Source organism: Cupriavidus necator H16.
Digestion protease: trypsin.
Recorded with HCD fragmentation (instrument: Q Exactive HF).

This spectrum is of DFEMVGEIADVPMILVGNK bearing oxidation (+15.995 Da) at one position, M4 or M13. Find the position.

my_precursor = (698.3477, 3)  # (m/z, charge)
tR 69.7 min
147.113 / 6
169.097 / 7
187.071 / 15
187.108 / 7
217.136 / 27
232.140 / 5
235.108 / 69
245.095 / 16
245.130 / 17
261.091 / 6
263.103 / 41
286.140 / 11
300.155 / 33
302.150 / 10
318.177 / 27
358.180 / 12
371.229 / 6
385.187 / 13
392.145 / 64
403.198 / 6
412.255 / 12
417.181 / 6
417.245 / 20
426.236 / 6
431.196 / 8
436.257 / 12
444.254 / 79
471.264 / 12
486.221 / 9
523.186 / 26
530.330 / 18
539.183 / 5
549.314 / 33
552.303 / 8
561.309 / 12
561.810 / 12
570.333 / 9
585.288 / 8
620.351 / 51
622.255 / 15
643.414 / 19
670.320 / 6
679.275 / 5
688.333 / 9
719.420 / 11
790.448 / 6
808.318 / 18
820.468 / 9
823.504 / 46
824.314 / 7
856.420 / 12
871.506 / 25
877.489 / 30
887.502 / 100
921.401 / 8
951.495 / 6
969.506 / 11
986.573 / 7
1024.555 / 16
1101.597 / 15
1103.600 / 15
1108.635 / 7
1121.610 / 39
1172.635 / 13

A fit to y8++ at 444.254, b4+ at 523.186 and y8+ at 887.502 is obtained with M13 and not with M4. Site assignment: M13 (DFEMVGEIADVPM[Oxidation]ILVGNK).

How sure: 0.99
Fragment matches: y1+ +K (147.113), y3+ +GN (318.177), y4+ +V (417.245), y5+ +L (530.330), y6+ +I (643.414), y7+ +M[Oxidation] (790.448), y8+ +P (887.502), y8++ (444.254), y9+ +V (986.573), y10+ +D (1101.597), y11+ +A (1172.635), b2+ +DF (263.103), b3+ +E (392.145), b4+ +M (523.186), b5+ +V (622.255), b6+ +G (679.275), b7+ +E (808.318), b8+ +I (921.401), y8-CH4SO+ (823.504), y8-CH4SO++ (412.255), y11-CH4SO+ (1108.635), b2-H2O+ (245.095), a2+ (235.108), int(GE) (187.071), int(EM) (261.091), int(VGE) (286.140), int(GEI) (300.155), int(PM[Oxidation]I) (358.180), int(EMVG) (417.181), int(PM[Oxidation]IL) (471.264), int(PM[Oxidation]ILV) (570.333)